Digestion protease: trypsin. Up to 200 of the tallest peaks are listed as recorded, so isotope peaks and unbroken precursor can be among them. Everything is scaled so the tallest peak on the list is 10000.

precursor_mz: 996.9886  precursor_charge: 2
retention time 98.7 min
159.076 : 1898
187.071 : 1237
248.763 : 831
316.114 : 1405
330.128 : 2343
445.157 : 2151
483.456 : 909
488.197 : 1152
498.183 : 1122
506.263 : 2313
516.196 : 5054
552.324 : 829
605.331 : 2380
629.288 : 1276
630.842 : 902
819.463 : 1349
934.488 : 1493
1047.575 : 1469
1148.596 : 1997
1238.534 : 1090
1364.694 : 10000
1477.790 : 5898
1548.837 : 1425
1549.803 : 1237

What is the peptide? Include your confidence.
DAEEAISQ[Deamidated]TIDTIVDMIK
Chance of being right: 95%

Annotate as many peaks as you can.
* 159.076 = a2
* 187.071 = b2
* 316.114 = b3
* 330.128 = internal AEE
* 445.157 = b4
* 488.197 = a5
* 498.183 = b5-H2O
* 506.263 = y4
* 516.196 = b5
* 605.331 = y5
* 629.288 = b6
* 819.463 = y7
* 934.488 = y8
* 1047.575 = y9
* 1364.694 = y12
* 1477.790 = y13
* 1548.837 = y14